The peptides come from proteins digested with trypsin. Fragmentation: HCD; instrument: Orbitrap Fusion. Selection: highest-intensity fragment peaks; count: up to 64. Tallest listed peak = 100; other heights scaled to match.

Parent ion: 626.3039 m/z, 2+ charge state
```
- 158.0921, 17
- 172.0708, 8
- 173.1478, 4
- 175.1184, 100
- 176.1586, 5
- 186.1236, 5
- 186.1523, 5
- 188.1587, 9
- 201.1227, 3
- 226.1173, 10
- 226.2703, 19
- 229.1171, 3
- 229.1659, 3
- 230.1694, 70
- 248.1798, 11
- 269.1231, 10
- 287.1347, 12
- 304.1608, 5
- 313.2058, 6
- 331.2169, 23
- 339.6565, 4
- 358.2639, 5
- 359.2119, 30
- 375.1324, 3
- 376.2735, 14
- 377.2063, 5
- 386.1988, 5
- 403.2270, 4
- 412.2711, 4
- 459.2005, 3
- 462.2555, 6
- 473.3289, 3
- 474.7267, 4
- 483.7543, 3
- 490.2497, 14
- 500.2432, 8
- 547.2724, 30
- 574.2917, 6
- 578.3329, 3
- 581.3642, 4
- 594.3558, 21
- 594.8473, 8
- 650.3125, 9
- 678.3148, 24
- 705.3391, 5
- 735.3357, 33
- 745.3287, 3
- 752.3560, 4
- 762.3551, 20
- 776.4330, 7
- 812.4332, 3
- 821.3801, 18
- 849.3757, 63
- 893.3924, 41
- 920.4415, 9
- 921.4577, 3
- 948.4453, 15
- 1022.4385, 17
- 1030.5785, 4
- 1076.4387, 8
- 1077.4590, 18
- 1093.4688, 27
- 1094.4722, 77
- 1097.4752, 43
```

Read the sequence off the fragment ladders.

The precursor, m/z 626.3039 with charge state 2+, has neutral mass 1250.593 Da.

y-ion ladder, read starting at the C-terminus, from H2O plus a proton (19.018):
y1 175.1184: +156.1006 = R
y2 304.1608: +129.0424 = E
y3 403.2270: +99.0662 = V
y5 574.2917: +171.0647 = a gap, perhaps G + N
y6 705.3391: +131.0474 = M
y7 762.3551: +57.0160 = G
y8 893.3924: +131.0373 = M
Between the last y ion and the whole peptide (MH+): 358.21 = E with the terminal +229.16

b series, N-terminal end first, starting from the mass of a proton (1.007):
b1 359.2119: +358.2046 = E with the terminal +229.16
b2 490.2497: +131.0378 = M
b3 547.2724: +57.0227 = G
b4 678.3148: +131.0424 = M
b5 735.3357: +57.0209 = G
b6 849.3757: +114.0400 = N
b7 948.4453: +99.0696 = V
From the end of the b ladder to the whole peptide (MH+, less water): 285.14 = a gap, perhaps E + R, or V + W

[TMT6plex]-EMGMGNVER is the matched peptide, and its calculated mass is 1250.595 Da.

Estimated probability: 0.99
Fragment annotation:
y1+ 175.1184
y2+ 304.1608
y3+ 403.2270
y5+ 574.2917
y6+ 705.3391
y7+ 762.3551
y8+ 893.3924
b1+ 359.2119
b2+ 490.2497
b3+ 547.2724
b4+ 678.3148
b5+ 735.3357
b6+ 849.3757
b7+ 948.4453
y1-NH3+ 158.0921
y2-NH3+ 287.1347
y3-NH3+ 386.1988
y4-NH3+ 500.2432
y7-NH3+ 745.3287
a1+ 331.2169
a2+ 462.2555
a6+ 821.3801
internal GN 172.0708
internal VE-CO 201.1227
internal VE 229.1171
tag ion 230.1694